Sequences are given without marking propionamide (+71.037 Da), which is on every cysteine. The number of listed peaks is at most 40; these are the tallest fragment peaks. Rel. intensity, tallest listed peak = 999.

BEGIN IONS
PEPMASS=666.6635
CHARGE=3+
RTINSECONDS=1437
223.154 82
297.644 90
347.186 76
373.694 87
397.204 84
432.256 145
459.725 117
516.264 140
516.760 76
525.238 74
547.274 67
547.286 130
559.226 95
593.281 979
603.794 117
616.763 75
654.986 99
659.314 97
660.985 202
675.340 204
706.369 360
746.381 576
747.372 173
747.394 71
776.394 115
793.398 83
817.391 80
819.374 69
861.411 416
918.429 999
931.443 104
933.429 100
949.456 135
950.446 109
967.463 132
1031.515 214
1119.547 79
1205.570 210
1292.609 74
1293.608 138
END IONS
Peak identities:
223.154,a2
347.186,b3-H2O
373.694,y6 2+
397.204,b7 2+
432.256,y3
459.725,y8 2+
516.264,y9 2+
547.286,y4
593.281,b5
660.985,prec-NH3 3+
675.340,y5
706.369,b6
746.381,y6
793.398,b7
817.391,y15 2+
861.411,y7
918.429,y8
949.456,b9-H2O
950.446,b9-NH3
967.463,b9
1031.515,y9
1119.547,b11-H2O
1205.570,y11
1292.609,y12
Proposed peptide: HINNNLSSSLGDAQDEKR (secure, 99%)
Calculated monoisotopic mass: 1996.9562 Da
Cleavages seen: 11 of 17
From protein: Protein FAM171B (FAM171B, Q6P995)
Measured neutral mass: 1996.969 Da
Stretches of unproven order: H1-N3, E16-R18

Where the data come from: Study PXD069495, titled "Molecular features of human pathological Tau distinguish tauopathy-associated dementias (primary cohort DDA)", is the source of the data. Derived from Homo sapiens. Sample conditions: material: cerebral cortex; clinical group: Alzheimer disease; extract: sarkosyl-insoluble fraction. Proteins were subjected to digestion with trypsin. The experiment used timsTOF Pro as its mass spectrometer.